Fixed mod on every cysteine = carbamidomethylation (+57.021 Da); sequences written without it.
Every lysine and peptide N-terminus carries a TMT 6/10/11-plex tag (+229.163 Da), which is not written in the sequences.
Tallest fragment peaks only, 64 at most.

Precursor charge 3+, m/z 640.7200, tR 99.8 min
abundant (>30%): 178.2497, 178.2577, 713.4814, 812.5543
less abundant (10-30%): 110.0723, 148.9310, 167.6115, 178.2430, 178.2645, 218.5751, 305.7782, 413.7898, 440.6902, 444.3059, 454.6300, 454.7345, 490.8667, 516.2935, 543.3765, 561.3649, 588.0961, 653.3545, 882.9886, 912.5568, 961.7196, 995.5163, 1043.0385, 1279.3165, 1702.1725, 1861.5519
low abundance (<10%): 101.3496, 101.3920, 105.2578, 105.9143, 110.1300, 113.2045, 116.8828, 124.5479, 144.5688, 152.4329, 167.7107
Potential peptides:
* TLVLGVIGADVHAVGNR 0.90
Modifications: only the fixed ones; Formula: C82[13C]4H147N24[15N]O24; Calculated mass: 1919.1155 Da; Bond coverage: 7 of 16; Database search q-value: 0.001; From protein: Glutamate mutase sigma subunit (glmS, Q24SG7); Protein positions: 5-21; Neutral mass: 1919.138 Da; Residues the ladder does not order: T1-L2, L4-G5, G8-V11, A13-R17
Annotated peaks: 110.0723 is imm(H) | 444.3059 is b2 | 516.2935 is y5 | 543.3765 is b3 | 653.3545 is y6 | 713.4814 is b5 | 812.5543 is b6 | 995.5163 is y10

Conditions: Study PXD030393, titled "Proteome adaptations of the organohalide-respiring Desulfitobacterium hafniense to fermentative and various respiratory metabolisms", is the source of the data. Taxon: Desulfitobacterium hafniense DCB-2. Conditions of this sample: strain: DCB-2; material: cells; extract: OFF-Gel peptide fraction; fraction: 10. Cleavage enzyme: trypsin. Fragment spectra were generated by HCD and measured on Orbitrap Fusion Lumos.